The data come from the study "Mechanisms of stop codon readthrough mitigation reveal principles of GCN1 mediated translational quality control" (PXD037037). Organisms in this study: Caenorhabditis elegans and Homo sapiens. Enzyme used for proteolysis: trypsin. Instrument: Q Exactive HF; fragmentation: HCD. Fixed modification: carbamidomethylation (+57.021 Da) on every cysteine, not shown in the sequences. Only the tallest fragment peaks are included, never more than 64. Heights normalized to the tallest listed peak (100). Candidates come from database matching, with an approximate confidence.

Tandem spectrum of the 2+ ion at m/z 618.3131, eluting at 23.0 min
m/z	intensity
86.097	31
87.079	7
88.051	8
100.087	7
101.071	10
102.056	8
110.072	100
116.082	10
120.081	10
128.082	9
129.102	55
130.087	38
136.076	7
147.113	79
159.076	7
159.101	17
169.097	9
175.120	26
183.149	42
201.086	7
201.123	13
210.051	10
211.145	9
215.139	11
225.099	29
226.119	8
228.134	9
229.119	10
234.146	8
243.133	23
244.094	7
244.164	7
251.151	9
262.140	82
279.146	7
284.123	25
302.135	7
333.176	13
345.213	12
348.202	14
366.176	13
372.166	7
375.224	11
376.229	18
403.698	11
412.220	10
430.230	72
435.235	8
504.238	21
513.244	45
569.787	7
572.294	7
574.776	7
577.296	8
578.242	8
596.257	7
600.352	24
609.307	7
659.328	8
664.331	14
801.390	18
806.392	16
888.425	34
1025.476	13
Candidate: PLHSHSFPADK, 99%
PTMs: none | Calculated monoisotopic mass: 1234.6095 Da | Mass error: +1.8 ppm | Matched intensity: 71% | Bond coverage: 10 of 10 | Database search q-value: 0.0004
Annotation:
86.097	31	L/I immonium
87.079	7	?
88.051	8	?
100.087	7	?
101.071	10	?
102.056	8	?
110.072	100	H immonium
116.082	10	?
120.081	10	F immonium
128.082	9	?
129.102	55	y1-H2O
130.087	38	y1-NH3
136.076	7	?
147.113	79	y1
159.076	7	?
159.101	17	?
169.097	9	internal-PA
175.120	26	?
183.149	42	a2
201.086	7	?
201.123	13	?
210.051	10	?
211.145	9	b2
215.139	11	?
225.099	29	internal-HS
226.119	8	?
228.134	9	?
229.119	10	?
234.146	8	?
243.133	23	?
244.094	7	?
244.164	7	?
251.151	9	internal-LH
262.140	82	y2
279.146	7	?
284.123	25	internal-PAD
302.135	7	?
333.176	13	y3
345.213	12	?
348.202	14	b3
366.176	13	?
372.166	7	internal-HSF
375.224	11	?
376.229	18	?
403.698	11	b7++
412.220	10	y4-H2O
430.230	72	y4
435.235	8	b4
504.238	21	y9-H2O++
513.244	45	y9++
569.787	7	y10++
572.294	7	b5
574.776	7	?
577.296	8	y5
578.242	8	?
596.257	7	?
600.352	24	?
609.307	7	p-H2O++
659.328	8	b6
664.331	14	y6
801.390	18	y7
806.392	16	b7
888.425	34	y8
1025.476	13	y9